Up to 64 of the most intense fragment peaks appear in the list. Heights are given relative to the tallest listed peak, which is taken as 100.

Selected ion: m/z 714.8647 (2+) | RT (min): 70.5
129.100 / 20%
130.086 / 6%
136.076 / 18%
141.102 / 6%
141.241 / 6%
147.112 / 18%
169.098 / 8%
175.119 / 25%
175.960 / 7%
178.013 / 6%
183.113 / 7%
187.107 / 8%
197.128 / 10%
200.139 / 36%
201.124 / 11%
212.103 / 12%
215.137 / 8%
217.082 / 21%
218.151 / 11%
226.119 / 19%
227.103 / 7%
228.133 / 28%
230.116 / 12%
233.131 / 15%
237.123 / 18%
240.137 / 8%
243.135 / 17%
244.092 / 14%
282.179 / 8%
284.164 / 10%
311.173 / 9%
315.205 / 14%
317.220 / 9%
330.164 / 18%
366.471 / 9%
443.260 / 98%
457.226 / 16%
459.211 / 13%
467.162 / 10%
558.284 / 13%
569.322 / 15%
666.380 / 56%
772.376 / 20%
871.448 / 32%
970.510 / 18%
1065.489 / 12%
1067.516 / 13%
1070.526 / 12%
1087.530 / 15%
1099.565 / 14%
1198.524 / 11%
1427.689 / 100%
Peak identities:
m/z 130.086: y1-NH3
m/z 147.112: y1
m/z 200.139: y2-H2O
m/z 201.124: y2-NH3
m/z 217.082: b2
m/z 218.151: y2
m/z 330.164: b3
m/z 443.260: y4
m/z 459.211: b4
m/z 558.284: b5
m/z 772.376: b7
m/z 871.448: b8
m/z 970.510: y9
m/z 1065.489: b10-H2O
m/z 1099.565: y10
Candidate sequences:
1. TDLEVVDVDPQAK (99%)
Modified residues: none
Calculated monoisotopic mass: 1427.7144 Da
Intensity explained: 37%
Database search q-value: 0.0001
Protein match: LTD domain-containing protein (g.39351, A0A1B6EN38)
Protein positions: 455-467
Order not shown by the fragments: T1-D2, V6-D7, P10-Q11

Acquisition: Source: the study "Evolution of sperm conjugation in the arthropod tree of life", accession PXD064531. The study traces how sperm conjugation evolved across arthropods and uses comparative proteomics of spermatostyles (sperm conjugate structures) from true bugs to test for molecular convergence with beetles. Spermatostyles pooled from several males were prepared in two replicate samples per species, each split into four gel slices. Digestion protease: trypsin. The data come from Orbitrap Fusion Lumos.